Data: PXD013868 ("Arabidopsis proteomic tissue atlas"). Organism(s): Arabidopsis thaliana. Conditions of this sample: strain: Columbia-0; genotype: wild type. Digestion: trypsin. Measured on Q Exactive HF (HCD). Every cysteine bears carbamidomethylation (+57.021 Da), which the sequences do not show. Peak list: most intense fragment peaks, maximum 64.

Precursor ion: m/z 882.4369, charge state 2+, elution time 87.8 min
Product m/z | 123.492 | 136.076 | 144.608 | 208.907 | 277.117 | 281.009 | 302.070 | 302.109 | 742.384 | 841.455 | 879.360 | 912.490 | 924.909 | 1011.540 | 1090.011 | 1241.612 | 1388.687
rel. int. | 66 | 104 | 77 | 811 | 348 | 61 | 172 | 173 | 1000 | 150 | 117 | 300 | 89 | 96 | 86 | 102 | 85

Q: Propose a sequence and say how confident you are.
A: FEVFDDVAVPENNIR
Assignment confidence: secure, 99%

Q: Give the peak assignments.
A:
ion	m/z
b2	277.117
y6	742.384
y7	841.455
y8	912.490
y9	1011.540
y11	1241.612
y12	1388.687

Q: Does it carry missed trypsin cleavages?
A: None present.

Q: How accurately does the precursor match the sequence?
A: We calculate m/z 882.4336, so the error is +3.8 ppm.

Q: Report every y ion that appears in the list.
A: y6, y7, y8, y9, y11 and y12.

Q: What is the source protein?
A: Nuclease (At4g29780, Q84J48), residues 500 to 514 (shared; other genes: 4).